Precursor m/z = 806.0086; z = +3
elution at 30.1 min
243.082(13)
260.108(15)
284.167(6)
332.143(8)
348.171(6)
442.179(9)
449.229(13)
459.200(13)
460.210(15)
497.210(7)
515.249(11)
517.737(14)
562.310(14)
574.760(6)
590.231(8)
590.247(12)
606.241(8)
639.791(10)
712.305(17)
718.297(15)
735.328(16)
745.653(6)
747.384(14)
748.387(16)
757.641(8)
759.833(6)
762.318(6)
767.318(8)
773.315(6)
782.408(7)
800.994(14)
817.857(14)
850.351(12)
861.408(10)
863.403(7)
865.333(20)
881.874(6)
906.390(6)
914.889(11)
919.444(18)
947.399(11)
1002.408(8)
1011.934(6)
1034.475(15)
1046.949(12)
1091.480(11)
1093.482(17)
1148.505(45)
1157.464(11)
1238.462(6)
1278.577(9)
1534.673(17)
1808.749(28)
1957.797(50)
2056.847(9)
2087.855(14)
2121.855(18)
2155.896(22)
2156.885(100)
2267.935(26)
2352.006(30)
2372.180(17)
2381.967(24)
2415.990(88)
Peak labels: y21 (2156.885) | prec (2415.990) | y19 (1957.797) | y13 (1148.505) | y18-H2O (1808.749) | y22-NH3 (2267.935) | b7 (865.333) | y10 (919.444) | y15²⁺ (712.305) | b6 (718.297) | b2 (260.108) | y11 (1034.475) | y11²⁺ (517.737) | y8 (747.384) | y5 (562.310) | b4 (459.200) | b2-NH3 (243.082) | y4 (449.229) | b5 (590.247) | y12 (1091.480) | b4-NH3 (442.179) | y16-H2O²⁺ (767.318) | y22³⁺ (762.318) | y13²⁺ (574.760)
ID: MQAQMQM(+15.99)QM(+15.99)QGGDGDGGALGHHV
Estimated confidence: 85%
Competing matches: MQAQM(+15.99)QMQM(+15.99)QGGDGDGGALGHHV 10%
Share of listed intensity explained: 56% | Species: Homo sapiens | Precursor neutral mass: 2415.004 Da

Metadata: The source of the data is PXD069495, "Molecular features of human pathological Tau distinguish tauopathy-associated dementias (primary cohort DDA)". Source organism: Homo sapiens. The sample: material: cerebral cortex; clinical group: Alzheimer disease; extract: sarkosyl-insoluble fraction. The peptides result from digestion with trypsin. What were the spectra measured on? timsTOF Pro.